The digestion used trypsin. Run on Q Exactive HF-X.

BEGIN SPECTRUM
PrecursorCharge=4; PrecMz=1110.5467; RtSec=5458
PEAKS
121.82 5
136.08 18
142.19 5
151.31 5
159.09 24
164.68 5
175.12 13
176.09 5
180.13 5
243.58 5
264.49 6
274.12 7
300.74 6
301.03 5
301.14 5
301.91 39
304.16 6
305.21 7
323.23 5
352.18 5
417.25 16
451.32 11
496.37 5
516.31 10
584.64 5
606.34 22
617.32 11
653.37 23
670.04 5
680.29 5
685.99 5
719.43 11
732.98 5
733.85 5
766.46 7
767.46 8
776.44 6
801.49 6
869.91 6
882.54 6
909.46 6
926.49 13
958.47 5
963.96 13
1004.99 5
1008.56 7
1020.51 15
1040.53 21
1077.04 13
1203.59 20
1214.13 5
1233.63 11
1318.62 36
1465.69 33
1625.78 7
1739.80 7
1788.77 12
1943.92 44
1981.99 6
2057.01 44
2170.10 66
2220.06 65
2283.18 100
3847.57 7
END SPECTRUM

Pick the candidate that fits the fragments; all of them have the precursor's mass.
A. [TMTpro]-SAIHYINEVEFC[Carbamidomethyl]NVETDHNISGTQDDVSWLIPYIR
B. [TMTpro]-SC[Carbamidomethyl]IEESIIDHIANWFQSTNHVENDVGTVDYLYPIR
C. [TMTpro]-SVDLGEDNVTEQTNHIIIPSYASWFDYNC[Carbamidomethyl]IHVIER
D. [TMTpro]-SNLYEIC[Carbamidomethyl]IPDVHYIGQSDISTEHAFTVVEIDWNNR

Answer: C

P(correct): 99%
Fragment ions:
b18+ 2283.18
b17+ 2170.10
b16+ 2057.01
b15+ 1943.92
y10+ 1318.62
y11+ 1465.69
immonium W 159.09
y5+ 653.37
b3+ 606.34
y8+ 1040.53
y9+ 1203.59
immonium Y 136.08
y3+ 417.25
y7+ 926.49
y1+ 175.12
b17-NH3++ 1077.04
b15-NH3++ 963.96
b9+ 1233.63
b4+ 719.43
y4+ 516.31
cleaved tag 305.21
y6+ 766.46
SW internal 274.12
y2+ 304.16
y7-NH3+ 909.46
y13++ 869.91
b5+ 776.44